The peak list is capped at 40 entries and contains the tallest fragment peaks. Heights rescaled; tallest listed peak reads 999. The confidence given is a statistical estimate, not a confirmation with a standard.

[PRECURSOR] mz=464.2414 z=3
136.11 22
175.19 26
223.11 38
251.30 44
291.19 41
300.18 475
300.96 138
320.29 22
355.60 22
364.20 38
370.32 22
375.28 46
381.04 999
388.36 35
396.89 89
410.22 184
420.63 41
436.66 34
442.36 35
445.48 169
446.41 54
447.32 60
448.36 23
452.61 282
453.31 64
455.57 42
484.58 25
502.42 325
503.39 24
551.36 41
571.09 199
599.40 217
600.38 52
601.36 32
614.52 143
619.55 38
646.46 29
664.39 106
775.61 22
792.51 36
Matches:
#1 YSHYLKPPTER 99%
Molecular formula: C64H95N17O18 | Mass error: -1.2 ppm | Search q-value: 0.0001 | From protein: Large ribosomal subunit protein uL15/eL18 domain-containing protein (Tb05.6E7.1030, Q57U68) | Residues whose order the peaks leave open: H3-Y4, P8-E10
Interpreted peaks:
175.19: y1
599.40: y5
300.18: y5++
571.09: y9++
381.04: y9+++
614.52: y10++
410.22: y10+++
251.30: b2
551.36: b4
664.39: b5
792.51: b6
396.89: b6++
445.48: b7++
370.32: b3-H2O
502.42: y4 or y8++
600.38: y5 iso1

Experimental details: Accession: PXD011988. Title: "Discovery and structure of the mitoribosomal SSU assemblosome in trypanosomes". Derived from Trypanosoma brucei brucei TREU927. Conditions of this sample: strain: TREU927; material: affinity-purified mitoribosomal small subunit assembly intermediate. Digest: trypsin. The mass spectrometer used for acquisition was LTQ Orbitrap Elite. Fragments were measured at unit resolution, so match them within 0.5 m/z.